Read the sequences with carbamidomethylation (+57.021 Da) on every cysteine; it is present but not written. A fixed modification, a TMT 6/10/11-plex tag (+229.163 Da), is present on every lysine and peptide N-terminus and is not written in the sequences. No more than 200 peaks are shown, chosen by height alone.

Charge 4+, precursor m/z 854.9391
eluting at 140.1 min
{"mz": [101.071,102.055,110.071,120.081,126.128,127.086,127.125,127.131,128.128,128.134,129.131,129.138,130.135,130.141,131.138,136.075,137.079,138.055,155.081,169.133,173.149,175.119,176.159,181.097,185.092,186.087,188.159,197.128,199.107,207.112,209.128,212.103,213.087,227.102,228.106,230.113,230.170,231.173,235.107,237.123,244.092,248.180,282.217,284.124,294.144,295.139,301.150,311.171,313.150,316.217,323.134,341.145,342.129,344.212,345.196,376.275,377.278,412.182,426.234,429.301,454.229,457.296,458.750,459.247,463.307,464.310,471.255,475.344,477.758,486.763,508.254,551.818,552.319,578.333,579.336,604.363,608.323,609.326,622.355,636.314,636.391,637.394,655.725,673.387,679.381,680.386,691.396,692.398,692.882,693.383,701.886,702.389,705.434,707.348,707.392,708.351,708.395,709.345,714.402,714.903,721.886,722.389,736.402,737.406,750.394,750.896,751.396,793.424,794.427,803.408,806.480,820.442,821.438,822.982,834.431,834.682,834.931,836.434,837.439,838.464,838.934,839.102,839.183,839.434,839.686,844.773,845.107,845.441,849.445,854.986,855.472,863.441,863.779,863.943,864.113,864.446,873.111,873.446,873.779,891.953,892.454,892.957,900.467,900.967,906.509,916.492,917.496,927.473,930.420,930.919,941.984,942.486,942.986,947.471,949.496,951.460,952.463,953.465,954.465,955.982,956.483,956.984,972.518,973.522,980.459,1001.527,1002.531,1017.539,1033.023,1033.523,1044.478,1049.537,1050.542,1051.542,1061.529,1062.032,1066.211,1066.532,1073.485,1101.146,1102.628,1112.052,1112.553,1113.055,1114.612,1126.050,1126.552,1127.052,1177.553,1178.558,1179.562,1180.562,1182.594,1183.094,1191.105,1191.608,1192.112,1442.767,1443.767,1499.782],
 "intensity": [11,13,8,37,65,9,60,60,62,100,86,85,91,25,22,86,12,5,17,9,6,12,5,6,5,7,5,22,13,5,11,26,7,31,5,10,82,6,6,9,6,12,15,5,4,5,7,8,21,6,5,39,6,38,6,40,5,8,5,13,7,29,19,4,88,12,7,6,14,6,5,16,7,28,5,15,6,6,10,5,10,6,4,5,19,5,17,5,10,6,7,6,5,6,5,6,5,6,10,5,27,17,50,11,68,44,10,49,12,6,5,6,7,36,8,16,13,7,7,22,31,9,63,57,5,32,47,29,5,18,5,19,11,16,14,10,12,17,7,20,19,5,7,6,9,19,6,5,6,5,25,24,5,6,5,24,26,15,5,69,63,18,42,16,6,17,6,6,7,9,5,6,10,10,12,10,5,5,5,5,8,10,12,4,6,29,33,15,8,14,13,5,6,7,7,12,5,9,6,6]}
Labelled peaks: 376.275 y1; 463.307 y2; 578.333 y3; 679.381 y4; 736.402 y5; 793.424 y6; 906.509 y7; 344.212 b1; 457.296 b2; 604.363 b3; 691.396 b4; 838.464 b5; 1001.527 b6; 1114.612 b7; 692.882 b9++; 1499.782 b10; 750.394 b10++; 863.441 b12++; 891.953 b13++; 955.982 b14++; 1033.023 b16++; 1061.529 b17++; 1126.050 b18++; 1182.594 b19++; 1102.628 y9-CH4SO; 1442.767 y13-CH4SO; 673.387 b4-H2O; 821.438 b5-NH3; 947.471 b14-NH3++; 316.217 a1; 429.301 a2; 838.934 precursor-CH4SO++++; 127.086 internal PG-CO; 155.081 internal PG; 185.092 internal DP-CO; 186.087 internal GQ; 199.107 internal PE-CO; 207.112 internal FS-CO; 212.103 internal PGG; 213.087 internal DP; 227.102 internal PE; 235.107 internal FS; 244.092 internal GGE; 284.124 internal PEG; 341.145 internal PGGE; 342.129 internal DPE; 412.182 internal PEGQ; 454.229 internal PGGEL; 101.071 imm(Q); 102.055 imm(E); 120.081 imm(F); 136.075 imm(Y); 230.170 intact tag; 126.128 reporter; 127.125 reporter; 127.131 reporter; 128.128 reporter; 128.134 reporter; 129.131 reporter; 129.138 reporter; 130.135 reporter; 130.141 reporter; 131.138 reporter; 137.079 imm(Y) isotope; 228.106 internal PE isotope; 231.173 intact tag isotope; 377.278 y1 isotope; 464.310 y2 isotope; 579.336 y3 isotope; 680.386 y4 isotope; 692.398 b4 isotope; 693.383 b9++ isotope; 737.406 y5 isotope; 750.896 b10++ isotope; 751.396 b10++ 2nd isotope; 794.427 y6 isotope; 839.183 precursor-CH4SO++++ isotope; 839.434 precursor-CH4SO++++ 2nd isotope; 839.686 precursor-CH4SO++++ 3rd isotope; 863.943 b12++ isotope; 864.446 b12++ 2nd isotope; 892.454 b13++ isotope; 892.957 b13++ 2nd isotope; 956.483 b14++ isotope; 956.984 b14++ 2nd isotope; 1002.531 b6 isotope; 1033.523 b16++ isotope; 1062.032 b17++ isotope; 1126.552 b18++ isotope; 1127.052 b18++ 2nd isotope; 1183.094 b19++ isotope; 1443.767 y13-CH4SO isotope
Sequences that fit:
1) NIFSFYLNRDPEGQPGGELM(ox)LGGTDSK (90%)
Matched intensity: 67%
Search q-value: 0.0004
Observed mass: 3415.727 Da
Order taken from the database: N8-R9, P11-E12, P15-G16
Probable second peptide in the scan: ASYGVEDPEYAVTQLAQTTMR, charge 3, m/z 853.76; its peaks: 175.119 y1; 508.254 y4; 608.323 b4; 636.314 y5; 707.348 y6; 707.392 b5; 836.434 b6; 951.460 b7; 1049.537 y9; 1177.553 b9

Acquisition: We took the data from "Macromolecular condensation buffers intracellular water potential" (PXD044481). The analysed material came from Mus musculus. The enzyme used for digestion was trypsin. MS instrument: Q Exactive | fragmentation: HCD.